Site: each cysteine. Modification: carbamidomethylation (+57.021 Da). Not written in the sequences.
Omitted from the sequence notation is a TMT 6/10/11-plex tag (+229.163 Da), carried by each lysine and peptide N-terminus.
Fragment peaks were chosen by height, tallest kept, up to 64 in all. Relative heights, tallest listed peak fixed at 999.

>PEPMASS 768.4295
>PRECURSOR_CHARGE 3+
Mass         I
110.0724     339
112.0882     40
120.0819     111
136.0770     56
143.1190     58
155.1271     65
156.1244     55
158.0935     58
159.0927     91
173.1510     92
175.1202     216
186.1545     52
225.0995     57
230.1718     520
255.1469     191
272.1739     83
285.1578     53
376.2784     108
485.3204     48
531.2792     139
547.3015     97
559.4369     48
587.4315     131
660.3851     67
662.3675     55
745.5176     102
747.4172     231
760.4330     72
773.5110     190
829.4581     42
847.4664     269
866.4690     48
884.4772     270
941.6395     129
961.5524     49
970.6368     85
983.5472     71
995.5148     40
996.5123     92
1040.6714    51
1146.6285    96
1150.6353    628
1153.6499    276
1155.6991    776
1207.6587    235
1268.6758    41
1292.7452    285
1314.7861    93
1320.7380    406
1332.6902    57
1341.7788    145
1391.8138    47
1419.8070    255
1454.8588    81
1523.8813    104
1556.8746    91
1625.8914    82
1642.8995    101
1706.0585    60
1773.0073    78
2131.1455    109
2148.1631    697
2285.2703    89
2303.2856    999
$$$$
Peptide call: WDKFDGLVHSIGFAPR
How sure: near certain, 99%
Lower-ranked matches: none
Modifications: only the fixed ones
Precursor mass error: +1.7 ppm
From protein: Enoyl-[acyl-carrier-protein] reductase [NADH] (fabI1, Q0K919)
Position in protein: 82-97
Observed mass: 2302.267 Da
Order not fixed by the main ion series: W1-D2, K3-F4, G12-A14
Peak assignments: 175.1202 = y1, 272.1739 = y2, 547.3015 = y5, 660.3851 = y6, 747.4172 = y7, 884.4772 = y8, 983.5472 = y9, 1153.6499 = y11, 1268.6758 = y12, 1773.0073 = y14, 531.2792 = b2, 1150.6353 = b5, 1207.6587 = b6, 1320.7380 = b7, 1419.8070 = b8, 1556.8746 = b9, 158.0935 = y1-NH3, 255.1469 = y2-NH3, 866.4690 = y8-H2O, 1625.8914 = b10-H2O, 1292.7452 = a7, 1391.8138 = a8, 2303.2856 = parent, 110.0724 = imm(H), 112.0882 = imm(R-NH3), 120.0819 = imm(F), 159.0927 = imm(W), 230.1718 = cleaved tag

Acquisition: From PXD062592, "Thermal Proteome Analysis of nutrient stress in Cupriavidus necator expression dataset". Organism: Cupriavidus necator H16. Experimental condition: strain: H16; material: cells. Protease used: trypsin. For these measurements the instrument was Q Exactive. Processing: isotope clusters collapsed and converted to charge 1; other peaks left as measured.